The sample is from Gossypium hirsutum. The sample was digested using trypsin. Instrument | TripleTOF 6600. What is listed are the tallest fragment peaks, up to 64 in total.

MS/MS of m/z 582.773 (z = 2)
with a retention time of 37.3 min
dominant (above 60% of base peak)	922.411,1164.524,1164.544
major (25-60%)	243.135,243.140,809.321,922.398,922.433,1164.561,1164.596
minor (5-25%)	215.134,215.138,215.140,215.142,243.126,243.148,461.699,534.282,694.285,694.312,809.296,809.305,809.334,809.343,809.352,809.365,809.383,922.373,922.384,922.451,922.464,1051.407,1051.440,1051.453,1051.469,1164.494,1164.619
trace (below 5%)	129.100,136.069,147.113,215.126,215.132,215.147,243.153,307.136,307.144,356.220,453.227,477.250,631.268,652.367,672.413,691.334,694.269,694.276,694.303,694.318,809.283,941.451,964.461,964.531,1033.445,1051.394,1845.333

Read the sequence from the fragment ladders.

From precursor m/z 582.773 and charge 2+, the neutral mass comes to 1163.531 Da.

y series, read from the C-terminus, beginning at water plus a proton (19.018):
y1 147.113: +128.095 = K
y2 307.144: +160.031 = C(+57.02)
y4 477.250: +170.106 = possibly A + V, or G + L/I (order not shown)
y6 694.303: +217.053 = possibly C(+57.02) + G (order not shown)
y7 809.334: +115.031 = D
y8 922.411: +113.077 = L/I
y9 1051.453: +129.042 = E
From the final y ion to the whole peptide (MH+): 113.09 = L/I

The b series goes from the N-terminus, and its starting value is a proton (1.007):
b2 243.135: +242.128 = possibly E + L/I, or K + N (order not shown)
b3 356.220: +113.085 = L/I
b5 631.268: +275.048 = possibly C(+57.02) + D (order not shown)

Given the precursor mass, the b ion at 631.268 and the y ion at 694.303 break bonds that are 160.02 apart: C(+57.02)
Given the precursor mass, the b ion at 631.268 and the y ion at 477.250 break bonds that are 57.03 apart: G

The steps fix LELDC(+57.02)G<170.106>C(+57.02)K, where a mass stands for residues that they leave open. Mass does not tell L from I, so L stands for either.

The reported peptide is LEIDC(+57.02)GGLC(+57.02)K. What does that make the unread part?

- GL: calculated 170.106, observed 170.106
Whole peptide: calculated 1163.531 Da, measured 1163.531.

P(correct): 99%
Ions assigned: y1 at 147.113 | y2 at 307.144 | y4 at 477.250 | y6 at 694.303 | y7 at 809.334 | y8 at 922.411 | y9 at 1051.453 | b2 at 243.135 | b3 at 356.220 | b5 at 631.268 | y9-H2O at 1033.445 | b4-H2O at 453.227 | a2 at 215.140 | p at 1164.544